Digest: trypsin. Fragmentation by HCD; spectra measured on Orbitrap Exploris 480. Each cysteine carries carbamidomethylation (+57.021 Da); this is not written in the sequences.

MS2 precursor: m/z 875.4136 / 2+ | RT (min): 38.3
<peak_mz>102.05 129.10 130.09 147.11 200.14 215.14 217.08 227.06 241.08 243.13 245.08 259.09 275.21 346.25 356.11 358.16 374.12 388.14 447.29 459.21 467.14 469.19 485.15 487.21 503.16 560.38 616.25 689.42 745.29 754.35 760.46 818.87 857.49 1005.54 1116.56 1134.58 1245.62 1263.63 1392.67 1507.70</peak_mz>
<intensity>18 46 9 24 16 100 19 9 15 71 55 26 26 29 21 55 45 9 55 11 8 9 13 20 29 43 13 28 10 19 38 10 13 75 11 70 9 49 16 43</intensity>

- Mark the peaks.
  147.11: y1 +K | 275.21: y2 +K | 346.25: y3 +A | 447.29: y4 +T | 560.38: y5 +L | 689.42: y6 +E | 760.46: y7 +A | 1005.54: y9 +MN | 1134.58: y10 +E | 1263.63: y11 +E | 1392.67: y12 +E | 1507.70: y13 +D | 754.35: y13²⁺ | 818.87: y14²⁺ +E | 243.13: b2 +LE | 358.16: b3 +D | 487.21: b4 +E | 616.25: b5 +E | 745.29: b6 +E | 129.10: y1-H2O | 130.09: y1-NH3 | 1245.62: y11-H2O | 469.19: b4-H2O | 215.14: a2 | 459.21: a4 | 200.14: int AK | 217.08: int ED-CO | 227.06: int ED-H2O | 241.08: int EE-H2O | 245.08: int ED | 259.09: int EE | 356.11: int EDE-H2O | 374.12: int EDE | 388.14: int EEE | 503.16: int EDEE | 102.05: imm. E

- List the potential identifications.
  LEDEEEMNAELTAKK - 99%

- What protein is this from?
  Myosin-6 (Myh6, Q02566), residues 928 to 942; number of other genes with the same peptide: 1.